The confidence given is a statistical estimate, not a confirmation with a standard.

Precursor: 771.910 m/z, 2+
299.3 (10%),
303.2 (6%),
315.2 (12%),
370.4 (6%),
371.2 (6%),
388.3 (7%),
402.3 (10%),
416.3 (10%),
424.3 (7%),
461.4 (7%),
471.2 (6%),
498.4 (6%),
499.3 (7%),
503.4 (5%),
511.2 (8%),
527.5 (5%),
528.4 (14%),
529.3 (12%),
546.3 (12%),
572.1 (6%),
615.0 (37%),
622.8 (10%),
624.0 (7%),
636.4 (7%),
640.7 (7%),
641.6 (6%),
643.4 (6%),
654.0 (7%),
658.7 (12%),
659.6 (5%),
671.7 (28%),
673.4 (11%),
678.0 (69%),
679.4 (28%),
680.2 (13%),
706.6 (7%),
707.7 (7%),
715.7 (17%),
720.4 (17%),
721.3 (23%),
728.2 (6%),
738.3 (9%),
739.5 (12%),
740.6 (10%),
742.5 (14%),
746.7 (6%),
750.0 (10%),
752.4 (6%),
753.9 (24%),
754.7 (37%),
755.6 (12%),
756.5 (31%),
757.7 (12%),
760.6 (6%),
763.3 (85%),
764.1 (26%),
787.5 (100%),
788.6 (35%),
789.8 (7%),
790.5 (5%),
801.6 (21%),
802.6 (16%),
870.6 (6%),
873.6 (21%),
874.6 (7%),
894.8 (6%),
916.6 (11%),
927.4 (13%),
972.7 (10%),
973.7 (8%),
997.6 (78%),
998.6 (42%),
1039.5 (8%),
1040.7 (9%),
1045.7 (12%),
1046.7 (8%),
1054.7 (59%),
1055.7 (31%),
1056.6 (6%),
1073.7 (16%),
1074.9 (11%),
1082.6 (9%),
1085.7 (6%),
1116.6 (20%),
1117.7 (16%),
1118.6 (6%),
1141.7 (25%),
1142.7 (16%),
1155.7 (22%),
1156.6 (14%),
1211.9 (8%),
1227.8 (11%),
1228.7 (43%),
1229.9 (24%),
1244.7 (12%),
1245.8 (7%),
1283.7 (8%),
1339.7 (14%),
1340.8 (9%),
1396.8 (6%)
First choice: NALQAEDKGIDQLK, confident
Mods: none; Chemical formula: C65H111N19O24; Explained intensity: 23%; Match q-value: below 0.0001; Source protein: Dynamin N-terminal domain-containing protein (NWMN_1351, A0A0H3KGG7); Position in protein: 846-859; Species: Staphylococcus aureus; Observed mass: 1541.805 Da
Assigned peaks: 299.3 b(3); 370.4 y(3)-H2O; 388.3 y(3); 498.4 b(5); 503.4 y(4); 622.8 y(11)++; 673.4 y(6); 679.4 y(12)++; 742.5 b(7); 763.3 precursor-H2O++; 801.6 y(7); 870.6 b(8); 916.6 y(8); 927.4 b(9); 1040.7 b(10); 1045.7 y(9); 1046.7 y(9) isotope; 1116.6 y(10); 1117.7 y(10) isotope; 1155.7 b(11); 1156.6 b(11) isotope; 1244.7 y(11); 1245.8 y(11) isotope; 1283.7 b(12); 1396.8 b(13)

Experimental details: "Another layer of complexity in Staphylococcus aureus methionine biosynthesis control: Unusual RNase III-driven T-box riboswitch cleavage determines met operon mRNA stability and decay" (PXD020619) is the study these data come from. Sample species: Staphylococcus aureus subsp. aureus str. Newman. Sample conditions: strain: Newman; material: cells; medium: chemically defined medium without methionine; treatment: methionine addition after methionine deprivation; dose: 10 mM methionine; time: 240 min after methionine addition; method: Orbitrap Elite, label-free. The proteins had been digested by trypsin. Ions fragmented via CID. The fragment scans are low resolution (about ±0.5 m/z).